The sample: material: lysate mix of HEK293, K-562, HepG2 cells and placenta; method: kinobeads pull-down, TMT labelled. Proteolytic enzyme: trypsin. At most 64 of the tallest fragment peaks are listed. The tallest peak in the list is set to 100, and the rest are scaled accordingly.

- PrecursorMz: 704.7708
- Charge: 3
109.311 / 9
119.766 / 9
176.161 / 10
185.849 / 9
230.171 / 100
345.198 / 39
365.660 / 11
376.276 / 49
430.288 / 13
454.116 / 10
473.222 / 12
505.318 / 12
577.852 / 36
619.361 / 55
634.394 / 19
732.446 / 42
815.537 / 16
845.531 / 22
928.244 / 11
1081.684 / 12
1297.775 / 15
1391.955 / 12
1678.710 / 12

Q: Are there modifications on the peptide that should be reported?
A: Yes (a TMT 6/10/11-plex tag on the N-terminus, a TMT 6/10/11-plex tag on K3 and a TMT 6/10/11-plex tag on K12).

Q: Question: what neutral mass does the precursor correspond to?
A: Neutral mass: 2111.291 Da; formula: (m/z − 1.00728) × 3.

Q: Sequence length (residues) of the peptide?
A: The peptide is 12 residues long.

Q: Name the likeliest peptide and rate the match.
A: [TMT6plex]-DLK[TMT6plex]PQNLLINEK[TMT6plex]
Posterior probability: 0.99
Competing matches: n/a

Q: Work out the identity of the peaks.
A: 230.171 (cleaved tag) | 345.198 (b1) | 376.276 (y1) | 430.288 (a2) | 505.318 (y2) | 577.852 (b6^2) | 619.361 (y3) | 634.394 (b7^2) | 732.446 (y4) | 815.537 (b3) | 845.531 (y5) | 1297.775 (y9)